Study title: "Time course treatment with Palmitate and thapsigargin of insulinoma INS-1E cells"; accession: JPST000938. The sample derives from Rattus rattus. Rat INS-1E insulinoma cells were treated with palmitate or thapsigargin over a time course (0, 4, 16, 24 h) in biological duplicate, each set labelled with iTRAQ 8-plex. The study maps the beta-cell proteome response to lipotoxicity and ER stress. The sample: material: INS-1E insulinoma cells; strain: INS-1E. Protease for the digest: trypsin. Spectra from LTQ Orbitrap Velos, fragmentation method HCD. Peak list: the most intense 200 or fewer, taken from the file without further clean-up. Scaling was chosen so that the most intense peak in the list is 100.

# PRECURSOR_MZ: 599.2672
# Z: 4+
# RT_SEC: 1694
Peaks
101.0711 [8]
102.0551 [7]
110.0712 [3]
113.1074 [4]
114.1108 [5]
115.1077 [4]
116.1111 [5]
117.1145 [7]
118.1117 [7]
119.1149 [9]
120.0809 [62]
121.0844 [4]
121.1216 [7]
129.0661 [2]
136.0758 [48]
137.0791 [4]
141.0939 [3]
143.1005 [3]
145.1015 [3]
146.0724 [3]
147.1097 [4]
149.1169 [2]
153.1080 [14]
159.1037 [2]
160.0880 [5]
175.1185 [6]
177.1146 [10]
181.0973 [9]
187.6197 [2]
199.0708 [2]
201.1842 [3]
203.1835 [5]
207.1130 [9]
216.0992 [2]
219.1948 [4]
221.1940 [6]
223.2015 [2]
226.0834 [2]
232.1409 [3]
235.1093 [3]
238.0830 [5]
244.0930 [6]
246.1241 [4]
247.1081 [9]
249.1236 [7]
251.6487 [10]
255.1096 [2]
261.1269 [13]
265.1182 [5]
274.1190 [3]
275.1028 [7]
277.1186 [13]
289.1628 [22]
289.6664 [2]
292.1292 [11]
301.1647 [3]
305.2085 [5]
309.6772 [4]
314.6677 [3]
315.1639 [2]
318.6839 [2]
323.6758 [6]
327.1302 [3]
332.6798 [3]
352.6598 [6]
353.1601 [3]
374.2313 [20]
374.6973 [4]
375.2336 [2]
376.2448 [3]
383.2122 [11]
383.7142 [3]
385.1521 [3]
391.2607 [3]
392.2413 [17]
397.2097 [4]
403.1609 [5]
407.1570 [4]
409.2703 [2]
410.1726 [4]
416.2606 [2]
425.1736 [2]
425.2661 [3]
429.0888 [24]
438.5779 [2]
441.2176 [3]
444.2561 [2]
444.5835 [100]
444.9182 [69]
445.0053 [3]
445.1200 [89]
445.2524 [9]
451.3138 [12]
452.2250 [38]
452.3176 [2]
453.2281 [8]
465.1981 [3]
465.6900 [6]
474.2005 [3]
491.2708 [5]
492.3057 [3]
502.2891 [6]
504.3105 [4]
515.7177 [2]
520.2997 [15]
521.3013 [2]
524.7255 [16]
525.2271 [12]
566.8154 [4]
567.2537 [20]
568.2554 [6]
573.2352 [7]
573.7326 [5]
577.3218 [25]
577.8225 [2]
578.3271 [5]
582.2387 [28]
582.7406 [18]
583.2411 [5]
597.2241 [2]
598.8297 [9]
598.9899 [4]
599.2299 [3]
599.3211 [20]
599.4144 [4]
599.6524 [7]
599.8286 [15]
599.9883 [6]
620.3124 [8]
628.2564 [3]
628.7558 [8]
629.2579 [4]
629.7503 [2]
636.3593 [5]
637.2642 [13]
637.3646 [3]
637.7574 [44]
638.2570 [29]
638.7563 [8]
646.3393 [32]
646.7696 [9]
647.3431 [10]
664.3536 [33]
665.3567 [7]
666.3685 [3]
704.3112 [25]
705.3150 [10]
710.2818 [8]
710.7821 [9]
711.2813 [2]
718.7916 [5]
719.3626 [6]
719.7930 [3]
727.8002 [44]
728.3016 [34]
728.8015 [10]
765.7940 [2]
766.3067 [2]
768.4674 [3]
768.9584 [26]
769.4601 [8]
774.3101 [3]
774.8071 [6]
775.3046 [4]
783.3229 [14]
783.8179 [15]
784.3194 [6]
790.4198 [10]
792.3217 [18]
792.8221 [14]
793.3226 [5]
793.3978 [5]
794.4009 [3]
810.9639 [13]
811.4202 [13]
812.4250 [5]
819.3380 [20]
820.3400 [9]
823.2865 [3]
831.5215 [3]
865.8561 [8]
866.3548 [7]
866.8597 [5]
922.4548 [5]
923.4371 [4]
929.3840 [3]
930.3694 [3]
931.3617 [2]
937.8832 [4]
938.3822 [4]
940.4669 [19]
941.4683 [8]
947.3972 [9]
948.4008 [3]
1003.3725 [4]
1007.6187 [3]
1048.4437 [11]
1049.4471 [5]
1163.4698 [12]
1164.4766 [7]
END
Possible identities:
1) (+304.21)-SQGSFEYQDTQDHDYGGR 0.99
Mods: an iTRAQ 8-plex tag on the N-terminus
Calculated monoisotopic mass: 2393.0463 Da
Error: -2.8 ppm
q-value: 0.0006
Protein: RCG25274, isoform CRA_a (Bsn, A6I338)
Protein positions: 1217-1234
Ions assigned: Y immonium at 136.0758 | y11-NH3 2+ at 637.7574 | y12 2+ at 727.8002 | y4 at 452.2250 | y12 2+ 13C at 728.3016 | b4 at 664.3536 | y11-NH3 2+ 13C at 638.2570 | y10 2+ at 582.2387 | y6 at 704.3112 | b3 at 577.3218 | y3 at 289.1628 | y7 at 819.3380 | y5 at 567.2537 | b6 at 940.4669 | y13 2+ at 792.3217 | y10 2+ 13C at 582.7406 | b1 at 392.2413 | y9 2+ at 524.7255 | b2 at 520.2997 | y13-H2O 2+ 13C at 783.8179 | y13-H2O 2+ at 783.3229 | y13 2+ 13C at 792.8221 | y11-H2O 2+ at 637.2642 | int(FE) at 277.1186 | b5 at 811.4202 | y10 at 1163.4698 | y9 2+ 13C at 525.2271 | y9 at 1048.4437 | int(YQ) at 292.1292 | y12 2+ 13C2 at 728.8015 | y6 13C at 705.3150 | reporter at 119.1149 | y7 13C at 820.3400 | int(SF-CO) at 207.1130 | y8 at 947.3972 | y14 2+ at 865.8561 | Q immonium at 101.0711 | y4 13C at 453.2281 | y11-NH3 2+ 13C2 at 638.7563 | b6 13C at 941.4683 | y14 2+ 13C at 866.3548 | int(FE-CO) at 249.1236 | y10 13C at 1164.4766 | reporter at 118.1117 | y10-H2O 2+ at 573.2352 | b4 13C at 665.3567 | reporter at 117.1145 | reporter at 121.1216 | E immonium at 102.0551 | y6 2+ at 352.6598 | y8-NH3 2+ at 465.6900 | y13-H2O 2+ 13C2 at 784.3194 | int(QD) at 244.0930 | y1 at 175.1185 | b2-H2O at 502.2891 | y5 13C at 568.2554 | whole tag at 305.2085 | b3 13C at 578.3271 | a4 at 636.3593 | y10-H2O 2+ 13C at 573.7326 | b5 13C at 812.4250 | y10 2+ 13C2 at 583.2411 | y13 2+ 13C2 at 793.3226 | b6-H2O at 922.4548 | y12-H2O 2+ at 718.7916 | y14 2+ 13C2 at 866.8597 | y9 13C at 1049.4471 | reporter at 116.1111 | reporter at 114.1108 | int(YQD) at 407.1570 | y7 2+ at 410.1726 | reporter at 113.1074 | y16 2+ at 937.8832 | reporter at 115.1077 | y16 2+ 13C at 938.3822 | Y immonium 13C at 137.0791 | b6-NH3 at 923.4371 | y8 13C at 948.4008 | y8-NH3 at 930.3694 | b4 13C2 at 666.3685 | y8-H2O at 929.3840 | int(SF) at 235.1093 | y6 2+ 13C at 353.1601 | y2 at 232.1409 | y8-H2O 2+ at 465.1981 | H immonium at 110.0712 | y8 2+ at 474.2005 | a4 13C at 637.3646 | a2 at 492.3057 | int(QD-CO) at 216.0992 | y8-NH3 13C at 931.3617 | b2 13C at 521.3013 | y9-H2O 2+ at 515.7177